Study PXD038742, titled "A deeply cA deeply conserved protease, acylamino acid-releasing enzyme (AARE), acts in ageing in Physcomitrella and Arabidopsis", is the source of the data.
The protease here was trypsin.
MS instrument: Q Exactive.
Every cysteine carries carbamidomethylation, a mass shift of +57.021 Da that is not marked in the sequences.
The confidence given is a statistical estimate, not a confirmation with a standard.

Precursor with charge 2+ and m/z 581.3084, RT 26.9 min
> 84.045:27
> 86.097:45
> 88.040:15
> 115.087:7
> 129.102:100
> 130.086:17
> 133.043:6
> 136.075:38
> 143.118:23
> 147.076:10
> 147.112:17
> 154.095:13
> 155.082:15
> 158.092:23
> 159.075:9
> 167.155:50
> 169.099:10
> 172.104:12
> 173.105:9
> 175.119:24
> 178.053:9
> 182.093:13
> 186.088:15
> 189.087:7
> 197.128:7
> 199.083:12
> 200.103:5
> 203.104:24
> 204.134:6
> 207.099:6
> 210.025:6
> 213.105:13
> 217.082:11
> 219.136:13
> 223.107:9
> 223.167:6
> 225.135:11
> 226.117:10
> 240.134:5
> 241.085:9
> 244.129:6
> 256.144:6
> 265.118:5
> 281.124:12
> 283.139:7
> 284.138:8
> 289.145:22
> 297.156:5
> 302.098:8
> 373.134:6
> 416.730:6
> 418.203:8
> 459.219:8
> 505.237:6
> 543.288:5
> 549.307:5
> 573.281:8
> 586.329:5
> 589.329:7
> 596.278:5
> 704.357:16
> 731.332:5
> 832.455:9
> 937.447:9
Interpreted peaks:
ion	m/z
y1-H2O+	129.102
immonium L/I	86.097
y1+	147.112
y1-NH3+	130.086
y7+	704.357
a1+	88.040
b2+	217.082
y8+	832.455
b5+	573.281
y6+	589.329
a2+	189.087
y8++	416.730
First choice: DTLKDAGSNIK
Probability: 99%
Modifications: none | Elemental formula: C48H84N14O19 | Precursor error: -1.3 ppm | Matched intensity: 30% | Backbone bonds with an ion: 5 of 10 | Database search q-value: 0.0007 | Protein match: LysM domain-containing protein (LOC112295277, A0A2K1J1Z0) | Protein positions: 231-241